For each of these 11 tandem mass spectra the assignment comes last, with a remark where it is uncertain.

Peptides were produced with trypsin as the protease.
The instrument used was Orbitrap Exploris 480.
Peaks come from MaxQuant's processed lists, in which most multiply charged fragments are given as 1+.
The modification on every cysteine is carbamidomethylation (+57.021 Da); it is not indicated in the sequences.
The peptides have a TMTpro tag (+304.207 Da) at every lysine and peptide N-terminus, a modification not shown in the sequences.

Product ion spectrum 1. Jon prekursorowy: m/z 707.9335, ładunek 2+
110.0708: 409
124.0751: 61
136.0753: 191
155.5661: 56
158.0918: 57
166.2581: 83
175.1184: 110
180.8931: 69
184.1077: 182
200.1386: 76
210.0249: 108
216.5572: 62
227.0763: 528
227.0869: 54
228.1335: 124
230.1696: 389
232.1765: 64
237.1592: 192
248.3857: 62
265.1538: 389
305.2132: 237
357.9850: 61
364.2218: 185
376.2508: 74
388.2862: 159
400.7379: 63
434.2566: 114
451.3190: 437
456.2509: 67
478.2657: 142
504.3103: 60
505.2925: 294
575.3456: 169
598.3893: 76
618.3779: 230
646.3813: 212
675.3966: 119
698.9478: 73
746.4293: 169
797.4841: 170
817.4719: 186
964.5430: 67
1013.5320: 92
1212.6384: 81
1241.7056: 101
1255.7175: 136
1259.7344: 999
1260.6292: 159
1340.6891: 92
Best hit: EAIGAAFK [0.95]
Peak assignments: 451.3190 -> y1, 598.3893 -> y2, 797.4841 -> y5, 434.2566 -> b1, 505.2925 -> b2, 618.3779 -> b3, 675.3966 -> b4, 746.4293 -> b5, 817.4719 -> b6, 964.5430 -> b7, 305.2132 -> intact tag

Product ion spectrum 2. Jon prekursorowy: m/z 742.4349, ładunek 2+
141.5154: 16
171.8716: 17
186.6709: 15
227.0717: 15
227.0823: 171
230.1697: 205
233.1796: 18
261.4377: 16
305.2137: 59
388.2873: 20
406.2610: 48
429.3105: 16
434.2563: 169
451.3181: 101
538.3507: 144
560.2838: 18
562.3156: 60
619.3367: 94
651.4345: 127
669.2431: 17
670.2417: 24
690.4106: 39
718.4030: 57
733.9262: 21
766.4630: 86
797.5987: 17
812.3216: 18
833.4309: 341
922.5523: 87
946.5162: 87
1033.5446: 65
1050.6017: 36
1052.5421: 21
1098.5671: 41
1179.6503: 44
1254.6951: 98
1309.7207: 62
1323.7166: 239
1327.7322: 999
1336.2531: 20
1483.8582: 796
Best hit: EQGVDLSK [0.98]
Peak assignments: 451.3181 -> y1, 538.3507 -> y2, 651.4345 -> y3, 766.4630 -> y4, 922.5523 -> y6, 1050.6017 -> y7, 434.2563 -> b1, 562.3156 -> b2, 619.3367 -> b3, 718.4030 -> b4, 833.4309 -> b5, 946.5162 -> b6, 1033.5446 -> b7, 406.2610 -> a1, 690.4106 -> a4, 733.9262 -> prec-NH3^2+, 1483.8582 -> prec, 305.2137 -> intact tag

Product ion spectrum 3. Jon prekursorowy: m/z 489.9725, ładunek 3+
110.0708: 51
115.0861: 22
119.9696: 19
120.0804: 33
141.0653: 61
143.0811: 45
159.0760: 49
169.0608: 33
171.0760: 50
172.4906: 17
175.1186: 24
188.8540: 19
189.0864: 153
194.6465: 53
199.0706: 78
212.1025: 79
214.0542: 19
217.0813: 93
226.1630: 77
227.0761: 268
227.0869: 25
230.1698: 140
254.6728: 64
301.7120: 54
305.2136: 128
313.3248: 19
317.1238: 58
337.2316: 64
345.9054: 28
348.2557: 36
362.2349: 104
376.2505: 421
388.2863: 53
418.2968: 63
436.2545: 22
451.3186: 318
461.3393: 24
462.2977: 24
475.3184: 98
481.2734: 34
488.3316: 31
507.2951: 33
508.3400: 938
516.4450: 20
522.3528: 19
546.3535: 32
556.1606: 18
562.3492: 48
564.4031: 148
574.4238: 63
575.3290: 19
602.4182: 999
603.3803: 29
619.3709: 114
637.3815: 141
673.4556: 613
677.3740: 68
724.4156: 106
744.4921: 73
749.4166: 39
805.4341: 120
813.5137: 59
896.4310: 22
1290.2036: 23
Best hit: ALIAASEGK [0.95]
Peak assignments: 451.3186 -> y1, 226.1630 -> y1^2+, 508.3400 -> y2, 254.6728 -> y2^2+, 637.3815 -> y3, 724.4156 -> y4, 376.2505 -> b1, 602.4182 -> b3, 673.4556 -> b4, 744.4921 -> b5, 619.3709 -> y3-H2O, 813.5137 -> b6-H2O, 348.2557 -> a1, 461.3393 -> a2, 574.4238 -> a3, 115.0861 -> internal-AA-CO, 141.0653 -> internal-AS-H2O, 143.0811 -> internal-AA, 159.0760 -> internal-AS, 189.0864 -> internal-SE-CO, 199.0706 -> internal-SE-H2O, 217.0813 -> internal-SE, 305.2136 -> intact tag

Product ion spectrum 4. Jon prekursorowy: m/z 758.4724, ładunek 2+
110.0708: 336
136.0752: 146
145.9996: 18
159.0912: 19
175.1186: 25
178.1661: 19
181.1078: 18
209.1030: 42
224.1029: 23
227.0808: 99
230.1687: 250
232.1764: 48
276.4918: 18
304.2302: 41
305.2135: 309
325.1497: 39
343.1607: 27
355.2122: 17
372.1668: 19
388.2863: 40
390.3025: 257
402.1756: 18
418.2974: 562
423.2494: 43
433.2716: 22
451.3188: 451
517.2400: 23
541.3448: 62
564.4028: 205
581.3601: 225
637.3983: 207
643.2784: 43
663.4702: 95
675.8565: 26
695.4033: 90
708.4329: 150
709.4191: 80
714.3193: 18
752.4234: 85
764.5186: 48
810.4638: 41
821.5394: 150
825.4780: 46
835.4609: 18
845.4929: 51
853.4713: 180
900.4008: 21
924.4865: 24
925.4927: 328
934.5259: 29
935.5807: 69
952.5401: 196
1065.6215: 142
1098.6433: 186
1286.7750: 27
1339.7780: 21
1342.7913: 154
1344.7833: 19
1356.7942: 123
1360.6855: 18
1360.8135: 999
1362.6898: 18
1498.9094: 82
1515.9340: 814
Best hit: IYNGTVLK [0.99]
Peak assignments: 451.3188 -> y1, 564.4028 -> y2, 663.4702 -> y3, 764.5186 -> y4, 821.5394 -> y5, 935.5807 -> y6, 1098.6433 -> y7, 418.2974 -> b1, 581.3601 -> b2, 695.4033 -> b3, 752.4234 -> b4, 853.4713 -> b5, 952.5401 -> b6, 1065.6215 -> b7, 835.4609 -> b5-H2O, 934.5259 -> b6-H2O, 390.3025 -> a1, 825.4780 -> a5, 1515.9340 -> prec, 136.0752 -> imm(Y), 305.2135 -> intact tag

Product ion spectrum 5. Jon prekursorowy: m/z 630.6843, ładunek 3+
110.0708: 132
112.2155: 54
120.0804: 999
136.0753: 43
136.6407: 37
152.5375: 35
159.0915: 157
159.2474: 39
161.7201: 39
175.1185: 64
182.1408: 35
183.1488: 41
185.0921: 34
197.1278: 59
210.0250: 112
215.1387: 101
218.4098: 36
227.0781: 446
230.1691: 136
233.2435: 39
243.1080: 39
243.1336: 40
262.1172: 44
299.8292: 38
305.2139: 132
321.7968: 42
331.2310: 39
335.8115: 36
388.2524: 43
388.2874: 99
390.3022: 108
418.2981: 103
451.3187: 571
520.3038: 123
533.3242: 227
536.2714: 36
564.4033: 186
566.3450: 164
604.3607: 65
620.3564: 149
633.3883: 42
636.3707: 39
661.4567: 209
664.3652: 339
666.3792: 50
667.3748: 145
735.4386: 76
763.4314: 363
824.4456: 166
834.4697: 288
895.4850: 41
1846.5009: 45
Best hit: LDMVAFNQTDK [0.85]; alternatively another sequence or form [0.15]
Peak assignments: 451.3187 -> y1, 566.3450 -> y2, 418.2981 -> b1, 533.3242 -> b2, 664.3652 -> b3, 763.4314 -> b4, 834.4697 -> b5, 390.3022 -> a1, 636.3707 -> a3, 735.4386 -> a4, 243.1080 -> internal-NQ, 262.1172 -> internal-FN, 120.0804 -> imm(F), 305.2139 -> intact tag

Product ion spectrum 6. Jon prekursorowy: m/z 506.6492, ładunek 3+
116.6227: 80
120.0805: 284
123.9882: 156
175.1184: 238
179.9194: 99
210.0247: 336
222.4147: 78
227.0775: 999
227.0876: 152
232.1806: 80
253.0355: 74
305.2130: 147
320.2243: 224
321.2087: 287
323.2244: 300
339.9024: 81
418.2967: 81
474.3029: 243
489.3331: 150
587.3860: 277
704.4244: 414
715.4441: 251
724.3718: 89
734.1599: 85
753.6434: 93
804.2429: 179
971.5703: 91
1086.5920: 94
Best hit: LAGTGVQIVTVR [0.99]
Peak assignments: 175.1184 -> y1, 474.3029 -> y4, 587.3860 -> y5, 715.4441 -> y6, 418.2967 -> b1, 489.3331 -> b2, 704.4244 -> b5, 305.2130 -> intact tag

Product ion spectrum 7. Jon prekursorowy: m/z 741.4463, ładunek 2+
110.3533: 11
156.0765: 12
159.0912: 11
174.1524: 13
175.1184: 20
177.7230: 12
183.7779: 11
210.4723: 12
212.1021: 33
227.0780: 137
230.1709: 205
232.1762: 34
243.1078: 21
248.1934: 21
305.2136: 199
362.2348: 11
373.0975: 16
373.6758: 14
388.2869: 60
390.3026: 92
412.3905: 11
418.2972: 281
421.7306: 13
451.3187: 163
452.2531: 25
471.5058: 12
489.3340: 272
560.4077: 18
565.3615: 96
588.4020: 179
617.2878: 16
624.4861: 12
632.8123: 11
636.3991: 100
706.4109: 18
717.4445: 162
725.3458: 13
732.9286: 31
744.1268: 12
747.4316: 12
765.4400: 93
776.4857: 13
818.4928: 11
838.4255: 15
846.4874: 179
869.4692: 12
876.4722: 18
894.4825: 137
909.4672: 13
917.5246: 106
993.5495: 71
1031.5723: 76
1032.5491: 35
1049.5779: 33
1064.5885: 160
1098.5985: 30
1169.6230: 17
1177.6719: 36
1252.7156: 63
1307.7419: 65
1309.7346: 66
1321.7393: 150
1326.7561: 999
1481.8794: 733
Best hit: LAVEEANK [0.99]
Peak assignments: 451.3187 -> y1, 565.3615 -> y2, 636.3991 -> y3, 765.4400 -> y4, 894.4825 -> y5, 993.5495 -> y6, 1064.5885 -> y7, 418.2972 -> b1, 489.3340 -> b2, 588.4020 -> b3, 717.4445 -> b4, 846.4874 -> b5, 917.5246 -> b6, 1031.5723 -> b7, 747.4316 -> y4-H2O, 876.4722 -> y5-H2O, 390.3026 -> a1, 560.4077 -> a3, 818.4928 -> a5, 732.9286 -> prec-NH3^2+, 1481.8794 -> prec, 305.2136 -> intact tag

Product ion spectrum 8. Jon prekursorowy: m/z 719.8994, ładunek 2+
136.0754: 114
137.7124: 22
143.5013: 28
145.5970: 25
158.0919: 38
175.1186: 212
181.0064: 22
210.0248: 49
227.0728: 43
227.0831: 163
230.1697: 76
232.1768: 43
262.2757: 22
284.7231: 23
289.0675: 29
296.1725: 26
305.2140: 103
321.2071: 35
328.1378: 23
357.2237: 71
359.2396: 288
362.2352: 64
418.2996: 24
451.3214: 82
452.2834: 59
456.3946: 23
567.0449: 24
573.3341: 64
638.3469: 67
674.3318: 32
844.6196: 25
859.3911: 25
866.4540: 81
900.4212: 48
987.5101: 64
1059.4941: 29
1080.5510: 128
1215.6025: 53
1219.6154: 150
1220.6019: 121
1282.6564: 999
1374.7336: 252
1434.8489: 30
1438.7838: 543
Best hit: FGEVEVDLAR [0.65]; alternatively another sequence or form [0.35]
Peak assignments: 175.1186 -> y1, 359.2396 -> y3, 573.3341 -> y5, 987.5101 -> y9, 452.2834 -> b1, 638.3469 -> b3, 866.4540 -> b5, 1080.5510 -> b7, 158.0919 -> y1-NH3, 1438.7838 -> prec, 305.2140 -> intact tag

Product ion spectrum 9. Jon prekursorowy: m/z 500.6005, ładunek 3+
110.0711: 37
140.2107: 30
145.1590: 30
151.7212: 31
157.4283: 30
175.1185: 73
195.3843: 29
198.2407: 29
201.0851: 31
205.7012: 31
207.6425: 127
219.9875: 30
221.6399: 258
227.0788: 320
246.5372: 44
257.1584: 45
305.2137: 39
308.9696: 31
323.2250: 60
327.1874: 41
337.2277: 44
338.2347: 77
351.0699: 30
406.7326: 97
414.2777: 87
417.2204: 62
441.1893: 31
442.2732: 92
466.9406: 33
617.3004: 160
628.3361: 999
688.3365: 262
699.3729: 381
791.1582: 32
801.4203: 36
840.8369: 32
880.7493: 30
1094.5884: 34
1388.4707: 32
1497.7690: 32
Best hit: HADALAAENQR [0.98]
Peak assignments: 175.1185 -> y1, 417.2204 -> y3, 617.3004 -> y5, 688.3365 -> y6, 801.4203 -> y7, 442.2732 -> b1, 221.6399 -> b1^2+, 257.1584 -> b2^2+, 628.3361 -> b3, 699.3729 -> b4, 406.7326 -> b5^2+, 414.2777 -> a1, 201.0851 -> internal-AE, 110.0711 -> imm(H), 305.2137 -> intact tag

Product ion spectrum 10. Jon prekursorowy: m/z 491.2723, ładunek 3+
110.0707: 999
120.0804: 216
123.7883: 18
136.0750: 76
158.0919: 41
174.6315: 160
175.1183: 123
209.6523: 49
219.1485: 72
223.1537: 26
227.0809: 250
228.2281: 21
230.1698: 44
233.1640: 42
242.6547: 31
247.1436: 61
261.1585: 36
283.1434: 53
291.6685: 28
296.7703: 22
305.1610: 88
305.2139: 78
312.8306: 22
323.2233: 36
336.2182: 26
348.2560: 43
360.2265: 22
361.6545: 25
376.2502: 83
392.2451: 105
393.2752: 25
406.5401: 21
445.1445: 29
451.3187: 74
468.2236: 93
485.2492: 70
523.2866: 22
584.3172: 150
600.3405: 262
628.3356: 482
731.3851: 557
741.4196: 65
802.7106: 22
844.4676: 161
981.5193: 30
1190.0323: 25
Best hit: ADHLFVYFR [0.99]
Peak assignments: 175.1183 -> y1, 485.2492 -> y3, 584.3172 -> y4, 731.3851 -> y5, 844.4676 -> y6, 981.5193 -> y7, 376.2502 -> b1, 628.3356 -> b3, 741.4196 -> b4, 158.0919 -> y1-NH3, 305.1610 -> y2-NH3, 468.2236 -> y3-NH3, 348.2560 -> a1, 600.3405 -> a3, 219.1485 -> internal-FV-CO, 233.1640 -> internal-LF-CO, 247.1436 -> internal-FV, 261.1585 -> internal-LF, 360.2265 -> internal-LFV, 523.2866 -> internal-LFVY, 110.0707 -> imm(H), 120.0804 -> imm(F), 136.0750 -> imm(Y), 305.2139 -> intact tag

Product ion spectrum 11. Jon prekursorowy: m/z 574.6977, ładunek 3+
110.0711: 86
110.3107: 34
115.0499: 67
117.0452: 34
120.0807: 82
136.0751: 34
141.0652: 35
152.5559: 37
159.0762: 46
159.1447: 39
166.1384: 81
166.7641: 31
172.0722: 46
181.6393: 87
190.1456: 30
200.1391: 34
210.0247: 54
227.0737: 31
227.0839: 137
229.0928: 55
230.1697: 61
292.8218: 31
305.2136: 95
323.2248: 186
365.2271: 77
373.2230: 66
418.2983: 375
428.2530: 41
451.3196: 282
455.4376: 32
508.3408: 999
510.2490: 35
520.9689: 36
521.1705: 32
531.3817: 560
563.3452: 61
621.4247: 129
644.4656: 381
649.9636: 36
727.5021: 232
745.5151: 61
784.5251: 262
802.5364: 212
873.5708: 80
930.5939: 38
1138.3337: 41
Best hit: LLLTGAGGNLGK [0.99]
Peak assignments: 451.3196 -> y1, 508.3408 -> y2, 621.4247 -> y3, 418.2983 -> b1, 531.3817 -> b2, 644.4656 -> b3, 745.5151 -> b4, 802.5364 -> b5, 873.5708 -> b6, 930.5939 -> b7, 727.5021 -> b4-H2O, 784.5251 -> b5-H2O, 115.0499 -> internal-GG, 141.0652 -> internal-TG-H2O, 159.0762 -> internal-TG, 172.0722 -> internal-GN, 229.0928 -> internal-GGN, 305.2136 -> intact tag